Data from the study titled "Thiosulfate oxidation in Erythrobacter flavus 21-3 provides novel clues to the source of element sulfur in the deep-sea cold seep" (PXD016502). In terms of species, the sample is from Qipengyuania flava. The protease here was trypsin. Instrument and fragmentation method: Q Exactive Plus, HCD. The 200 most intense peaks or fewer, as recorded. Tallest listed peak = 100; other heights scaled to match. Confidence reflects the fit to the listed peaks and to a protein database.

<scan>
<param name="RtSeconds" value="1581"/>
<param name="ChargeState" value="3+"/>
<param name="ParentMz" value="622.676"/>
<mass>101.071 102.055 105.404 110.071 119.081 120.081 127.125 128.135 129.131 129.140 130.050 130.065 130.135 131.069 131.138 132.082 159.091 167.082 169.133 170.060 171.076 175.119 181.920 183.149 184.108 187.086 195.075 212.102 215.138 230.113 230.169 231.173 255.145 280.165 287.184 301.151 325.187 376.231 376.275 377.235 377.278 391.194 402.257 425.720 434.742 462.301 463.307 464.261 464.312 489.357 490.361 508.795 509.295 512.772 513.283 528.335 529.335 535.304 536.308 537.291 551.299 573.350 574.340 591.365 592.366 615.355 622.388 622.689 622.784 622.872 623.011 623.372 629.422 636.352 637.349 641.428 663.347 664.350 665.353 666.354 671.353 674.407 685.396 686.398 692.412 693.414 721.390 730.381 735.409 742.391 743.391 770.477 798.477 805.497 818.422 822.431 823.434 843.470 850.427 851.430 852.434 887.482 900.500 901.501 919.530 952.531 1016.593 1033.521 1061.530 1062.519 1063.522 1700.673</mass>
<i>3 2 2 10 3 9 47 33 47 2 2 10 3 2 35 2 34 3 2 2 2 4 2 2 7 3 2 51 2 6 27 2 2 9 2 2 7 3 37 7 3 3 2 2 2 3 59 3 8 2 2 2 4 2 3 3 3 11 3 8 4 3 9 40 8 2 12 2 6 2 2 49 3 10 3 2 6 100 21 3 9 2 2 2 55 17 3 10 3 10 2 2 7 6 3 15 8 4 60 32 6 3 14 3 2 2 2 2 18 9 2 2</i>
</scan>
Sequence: (tmt)-FSAEWPNITQSK(tmt) (confidence 0.99)
Mods: a TMT 6/10/11-plex tag on the N-terminus and a TMT 6/10/11-plex tag on K12
Chemical formula: C80[13C]8H134N18[15N]2O24
Monoisotopic mass: 1865.0089 Da
Intensity explained: 75%
Bond coverage: 10 of 11
Organism: Qipengyuania flava
Order taken from the database: S2-A3
Explained peaks:
376.275	y1+
463.307	y2+
591.365	y3+
692.412	y4+
805.497	y5+
919.530	y6+
1016.593	y7+
508.795	y7++
377.235	b1+
535.304	b3+
664.350	b4+
850.427	b5+
1061.530	b7+
573.350	y3-H2O+
574.340	y3-NH3+
287.184	y3-H2O++
674.407	y4-H2O+
636.352	a4+
822.431	a5+
1033.521	a7+
184.108	internal PN-CO
212.102	internal PN
215.138	internal IT
230.113	internal TQ
325.187	internal PNI
101.071	Q immonium
102.055	E immonium
120.081	F immonium
159.091	W immonium
230.169	tag ion
127.125	reporter ion
128.135	reporter ion
129.131	reporter ion
129.140	reporter ion
130.135	reporter ion
131.138	reporter ion
231.173	tag ion isotope
377.278	y1+ isotope
464.312	y2+ isotope
536.308	b3+ isotope
592.366	y3+ isotope
665.353	b4+ isotope
666.354	b4+ 2nd isotope
693.414	y4+ isotope
823.434	a5+ isotope
851.430	b5+ isotope
852.434	b5+ 2nd isotope